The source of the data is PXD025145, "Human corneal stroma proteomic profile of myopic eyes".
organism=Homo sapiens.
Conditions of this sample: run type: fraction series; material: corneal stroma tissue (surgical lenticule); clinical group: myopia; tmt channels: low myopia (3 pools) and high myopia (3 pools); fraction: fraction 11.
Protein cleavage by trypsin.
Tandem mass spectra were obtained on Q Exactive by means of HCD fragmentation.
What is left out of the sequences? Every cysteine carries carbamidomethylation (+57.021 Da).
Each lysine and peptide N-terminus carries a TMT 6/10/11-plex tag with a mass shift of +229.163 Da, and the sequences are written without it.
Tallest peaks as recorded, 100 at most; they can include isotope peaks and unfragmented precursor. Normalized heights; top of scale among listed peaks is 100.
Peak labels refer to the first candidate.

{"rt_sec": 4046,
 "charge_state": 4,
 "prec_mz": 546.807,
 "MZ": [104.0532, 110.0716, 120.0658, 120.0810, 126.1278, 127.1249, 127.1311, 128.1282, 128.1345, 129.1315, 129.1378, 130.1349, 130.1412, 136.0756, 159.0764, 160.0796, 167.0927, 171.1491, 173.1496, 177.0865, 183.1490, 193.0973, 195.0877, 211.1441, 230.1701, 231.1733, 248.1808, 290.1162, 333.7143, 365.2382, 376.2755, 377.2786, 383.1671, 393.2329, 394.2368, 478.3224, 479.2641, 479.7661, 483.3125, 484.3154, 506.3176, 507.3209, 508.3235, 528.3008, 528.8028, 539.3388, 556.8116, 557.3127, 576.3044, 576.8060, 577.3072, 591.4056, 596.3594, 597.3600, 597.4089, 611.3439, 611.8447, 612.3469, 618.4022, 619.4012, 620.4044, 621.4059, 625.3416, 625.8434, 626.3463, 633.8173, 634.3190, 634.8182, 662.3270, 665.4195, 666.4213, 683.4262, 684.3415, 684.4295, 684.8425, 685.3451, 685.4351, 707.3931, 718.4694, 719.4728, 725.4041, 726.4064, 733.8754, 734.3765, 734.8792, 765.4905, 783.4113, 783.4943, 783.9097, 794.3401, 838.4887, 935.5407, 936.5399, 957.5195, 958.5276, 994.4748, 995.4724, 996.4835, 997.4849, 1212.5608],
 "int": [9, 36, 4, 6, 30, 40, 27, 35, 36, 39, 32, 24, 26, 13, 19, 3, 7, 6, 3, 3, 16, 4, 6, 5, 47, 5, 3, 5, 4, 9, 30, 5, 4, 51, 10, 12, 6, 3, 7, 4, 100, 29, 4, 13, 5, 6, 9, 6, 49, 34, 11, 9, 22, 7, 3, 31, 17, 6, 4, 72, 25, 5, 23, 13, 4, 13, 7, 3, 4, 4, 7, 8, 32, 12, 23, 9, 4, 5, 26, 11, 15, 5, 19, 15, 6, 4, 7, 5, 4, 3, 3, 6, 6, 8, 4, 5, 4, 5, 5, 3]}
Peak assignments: 376.28 y1 +K; 539.34 y2 +Y; 596.36 y3 +G; 725.40 y4 +E; 838.49 y5 +L; 935.54 y6 +P; 633.82 y9++ +D(+21.98)GH; 684.34 y10++ +T; 733.88 y11++ +V; 783.41 y12++ +V; 393.23 b1 +Y; 506.32 b2 +L; 619.40 b3 +I; 718.47 b4 +V; 625.34 b9++; 707.39 y4-H2O; 365.24 a1; 478.32 a2; 591.41 a3; 167.09 int(GH-CO); 183.15 int(PL-CO); 195.09 int(GH); 211.14 int(PL); 110.07 H immonium; 136.08 Y immonium; 230.17 intact tag; 126.13 reporter; 127.12 reporter; 127.13 reporter; 128.13 reporter; 128.13 reporter; 129.13 reporter; 129.14 reporter; 130.13 reporter; 130.14 reporter; 231.17 intact tag isotope; 377.28 y1 isotope; 394.24 b1 isotope; 507.32 b2 isotope; 508.32 b2 2nd isotope; 597.36 y3 isotope; 620.40 b3 isotope; 621.41 b3 2nd isotope; 625.84 b9++ isotope; 626.35 b9++ 2nd isotope; 634.32 y9++ isotope; 634.82 y9++ 2nd isotope; 684.84 y10++ isotope; 685.35 y10++ 2nd isotope; 719.47 b4 isotope; 726.41 y4 isotope; 734.38 y11++ isotope; 734.88 y11++ 2nd isotope; 783.91 y12++ isotope; 936.54 y6 isotope
Candidate: YLIVVTDGHPLEGYK with a sodium ion in place of a proton (+21.982 Da) (unlocalised)
ID confidence: fairly high, 90%
Close rivals: none
Source protein: Collagen alpha-1(VI) chain (COL6A1, P12109)